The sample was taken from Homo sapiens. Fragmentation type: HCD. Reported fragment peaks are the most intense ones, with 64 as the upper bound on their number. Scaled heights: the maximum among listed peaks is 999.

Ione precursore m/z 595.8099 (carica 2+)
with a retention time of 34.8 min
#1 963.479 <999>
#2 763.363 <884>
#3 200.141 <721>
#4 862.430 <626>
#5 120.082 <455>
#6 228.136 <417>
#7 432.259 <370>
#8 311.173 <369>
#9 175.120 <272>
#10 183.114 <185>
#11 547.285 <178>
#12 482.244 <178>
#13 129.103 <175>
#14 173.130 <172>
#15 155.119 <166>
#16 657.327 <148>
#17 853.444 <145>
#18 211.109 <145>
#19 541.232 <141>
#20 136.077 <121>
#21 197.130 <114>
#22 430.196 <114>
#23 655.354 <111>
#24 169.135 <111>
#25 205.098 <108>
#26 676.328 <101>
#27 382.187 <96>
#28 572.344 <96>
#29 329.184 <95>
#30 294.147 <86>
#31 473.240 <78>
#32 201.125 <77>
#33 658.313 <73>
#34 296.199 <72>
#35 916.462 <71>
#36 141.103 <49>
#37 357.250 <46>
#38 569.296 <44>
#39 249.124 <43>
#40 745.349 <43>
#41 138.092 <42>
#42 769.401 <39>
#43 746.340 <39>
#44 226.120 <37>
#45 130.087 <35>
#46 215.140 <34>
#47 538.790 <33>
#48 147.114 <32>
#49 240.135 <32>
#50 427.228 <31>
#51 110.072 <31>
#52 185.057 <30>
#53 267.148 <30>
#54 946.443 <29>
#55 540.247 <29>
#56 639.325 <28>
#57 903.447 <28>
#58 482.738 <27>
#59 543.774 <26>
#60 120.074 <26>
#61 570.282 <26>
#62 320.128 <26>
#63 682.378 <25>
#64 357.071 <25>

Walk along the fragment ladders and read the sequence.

The precursor ion at m/z 595.8099 carries charge 2+, so its neutral mass is 1189.605 Da.

From a start of water plus a proton (19.018), the y ions read from the C-terminal end:
y1 175.120: +156.102 = R
y3 432.259: +257.139 = a gap that could be E + K, or R + T
y4 547.285: +115.026 = D
y5 676.328: +129.043 = E
y6 763.363: +87.035 = S
y7 862.430: +99.067 = V
y8 963.479: +101.049 = T
From the final y ion to the whole peptide (MH+): 227.13 = a gap that could be A + R, or L/I + N, or Q + V

With a proton (1.007) as the starting point, the b ladder from the N-terminus reads:
b2 228.136: +227.129 = a gap that could be A + R, or L/I + N, or Q + V
b3 329.184: +101.048 = T

What the steps support is <227.129>TVSED<257.139>R; they leave the rest open.

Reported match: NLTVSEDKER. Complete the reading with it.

227.129 Da is NL, whose residues add up to 227.127.
257.139 Da is KE, whose residues add up to 257.138.
The peptide's calculated mass is 1189.594 Da.

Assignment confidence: high, 99%
Fragment assignments:
  175.12 y1
  432.26 y3
  547.29 y4
  676.33 y5
  763.36 y6
  382.19 y6++
  862.43 y7
  963.48 y8
  482.24 y8++
  538.79 y9++
  228.14 b2
  329.18 b3
  658.31 y5-H2O
  745.35 y6-H2O
  746.34 y6-NH3
  473.24 y8-H2O++
  211.11 b2-NH3
  311.17 b3-H2O
  200.14 a2
  173.13 internal-TV-CO
  183.11 internal-TV-H2O
  197.13 internal-LT-H2O
  201.13 internal-TV
  215.14 internal-LT